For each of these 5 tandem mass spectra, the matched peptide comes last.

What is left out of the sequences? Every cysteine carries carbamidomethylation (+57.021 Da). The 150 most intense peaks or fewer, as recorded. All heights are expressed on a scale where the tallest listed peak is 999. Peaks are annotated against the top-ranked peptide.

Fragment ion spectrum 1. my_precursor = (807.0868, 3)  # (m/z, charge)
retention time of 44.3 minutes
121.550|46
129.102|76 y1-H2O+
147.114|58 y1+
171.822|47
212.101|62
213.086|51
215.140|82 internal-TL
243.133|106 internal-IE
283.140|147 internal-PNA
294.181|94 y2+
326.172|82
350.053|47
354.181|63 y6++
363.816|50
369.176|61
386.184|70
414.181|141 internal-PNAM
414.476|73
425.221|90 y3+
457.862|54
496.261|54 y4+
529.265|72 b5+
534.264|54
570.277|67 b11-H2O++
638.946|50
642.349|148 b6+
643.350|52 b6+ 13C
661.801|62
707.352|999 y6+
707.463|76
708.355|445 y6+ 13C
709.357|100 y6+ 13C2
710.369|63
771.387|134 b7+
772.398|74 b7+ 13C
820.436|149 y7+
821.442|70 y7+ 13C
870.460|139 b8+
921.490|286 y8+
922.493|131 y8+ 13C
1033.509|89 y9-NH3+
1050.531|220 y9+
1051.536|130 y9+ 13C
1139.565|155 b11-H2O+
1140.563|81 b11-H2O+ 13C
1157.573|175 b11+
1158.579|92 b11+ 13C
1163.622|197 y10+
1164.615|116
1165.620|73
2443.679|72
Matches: {"AKDDVIEVEGTVLETLPNAMFK": "high, 99%"}
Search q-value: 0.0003
Precursor neutral mass: 2418.239 Da

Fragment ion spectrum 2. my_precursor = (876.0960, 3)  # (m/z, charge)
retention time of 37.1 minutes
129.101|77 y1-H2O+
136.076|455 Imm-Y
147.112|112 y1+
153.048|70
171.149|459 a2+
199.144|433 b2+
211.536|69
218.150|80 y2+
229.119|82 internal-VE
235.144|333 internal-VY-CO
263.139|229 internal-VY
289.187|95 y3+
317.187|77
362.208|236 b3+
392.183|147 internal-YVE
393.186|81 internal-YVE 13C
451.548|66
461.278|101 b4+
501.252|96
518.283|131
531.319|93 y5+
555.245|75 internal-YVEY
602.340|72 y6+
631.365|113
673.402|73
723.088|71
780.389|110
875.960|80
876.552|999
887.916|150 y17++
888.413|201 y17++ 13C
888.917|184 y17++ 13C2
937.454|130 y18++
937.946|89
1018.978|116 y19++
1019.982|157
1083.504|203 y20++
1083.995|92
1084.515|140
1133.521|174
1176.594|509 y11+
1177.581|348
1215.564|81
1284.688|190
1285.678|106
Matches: {"VVYVEYVSEGTSHPNYEAALEAAK": "high, 99%"}
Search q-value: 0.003
Precursor neutral mass: 2625.266 Da

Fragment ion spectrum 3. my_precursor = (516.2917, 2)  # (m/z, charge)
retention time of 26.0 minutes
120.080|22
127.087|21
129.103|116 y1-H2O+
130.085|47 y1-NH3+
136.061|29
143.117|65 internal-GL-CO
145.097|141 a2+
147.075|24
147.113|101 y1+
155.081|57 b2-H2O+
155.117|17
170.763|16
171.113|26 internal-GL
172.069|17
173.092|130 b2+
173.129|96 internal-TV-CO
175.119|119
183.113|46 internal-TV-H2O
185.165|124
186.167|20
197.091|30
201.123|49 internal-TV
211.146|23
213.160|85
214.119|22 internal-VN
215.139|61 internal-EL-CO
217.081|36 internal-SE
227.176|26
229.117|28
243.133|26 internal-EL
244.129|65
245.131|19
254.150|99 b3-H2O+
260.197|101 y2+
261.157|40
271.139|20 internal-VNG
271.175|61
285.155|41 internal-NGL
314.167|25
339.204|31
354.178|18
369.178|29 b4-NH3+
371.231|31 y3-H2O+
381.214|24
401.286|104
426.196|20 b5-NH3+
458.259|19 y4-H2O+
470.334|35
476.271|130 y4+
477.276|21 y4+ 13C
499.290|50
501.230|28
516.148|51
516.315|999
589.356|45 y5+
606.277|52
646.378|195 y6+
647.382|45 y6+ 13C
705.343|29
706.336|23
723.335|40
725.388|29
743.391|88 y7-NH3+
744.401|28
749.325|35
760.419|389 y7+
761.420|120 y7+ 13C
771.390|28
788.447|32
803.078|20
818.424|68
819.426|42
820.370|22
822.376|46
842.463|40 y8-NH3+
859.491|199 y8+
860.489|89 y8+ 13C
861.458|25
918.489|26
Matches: {"ATVNGLSELK": "high, 99%"}
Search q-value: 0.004
Precursor neutral mass: 1030.569 Da

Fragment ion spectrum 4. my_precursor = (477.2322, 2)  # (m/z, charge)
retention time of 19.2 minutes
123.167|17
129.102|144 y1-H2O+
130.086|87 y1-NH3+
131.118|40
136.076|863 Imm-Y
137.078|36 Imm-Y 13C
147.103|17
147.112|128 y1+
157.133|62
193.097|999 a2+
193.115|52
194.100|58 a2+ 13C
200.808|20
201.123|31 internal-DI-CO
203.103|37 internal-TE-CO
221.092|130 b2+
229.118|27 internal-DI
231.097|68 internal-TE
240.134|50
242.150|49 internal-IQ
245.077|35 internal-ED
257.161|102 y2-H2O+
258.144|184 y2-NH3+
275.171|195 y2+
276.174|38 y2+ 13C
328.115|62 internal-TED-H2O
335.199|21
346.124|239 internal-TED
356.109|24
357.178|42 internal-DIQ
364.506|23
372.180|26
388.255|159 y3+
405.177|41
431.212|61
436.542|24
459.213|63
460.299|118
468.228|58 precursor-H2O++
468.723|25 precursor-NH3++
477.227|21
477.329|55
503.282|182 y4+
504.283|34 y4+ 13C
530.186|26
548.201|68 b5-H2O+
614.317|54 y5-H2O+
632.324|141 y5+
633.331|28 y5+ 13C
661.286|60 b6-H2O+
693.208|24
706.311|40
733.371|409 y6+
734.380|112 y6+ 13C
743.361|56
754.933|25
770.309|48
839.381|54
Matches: {"GYTEDIQK": "high, 99%"}
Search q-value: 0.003
Precursor neutral mass: 952.450 Da

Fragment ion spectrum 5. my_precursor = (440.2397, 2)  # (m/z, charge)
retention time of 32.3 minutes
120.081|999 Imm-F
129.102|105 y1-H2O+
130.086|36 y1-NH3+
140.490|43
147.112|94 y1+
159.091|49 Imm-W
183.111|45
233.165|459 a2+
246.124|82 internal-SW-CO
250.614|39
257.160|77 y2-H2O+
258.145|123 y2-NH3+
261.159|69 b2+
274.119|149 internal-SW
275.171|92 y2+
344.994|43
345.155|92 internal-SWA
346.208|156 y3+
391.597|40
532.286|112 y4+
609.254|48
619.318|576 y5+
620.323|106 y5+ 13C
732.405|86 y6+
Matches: {"FLSWAQK": "high, 99%"}
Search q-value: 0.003
Precursor neutral mass: 878.465 Da

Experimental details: Proteolysis was carried out with trypsin. Acquisition: HCD on Q Exactive HF.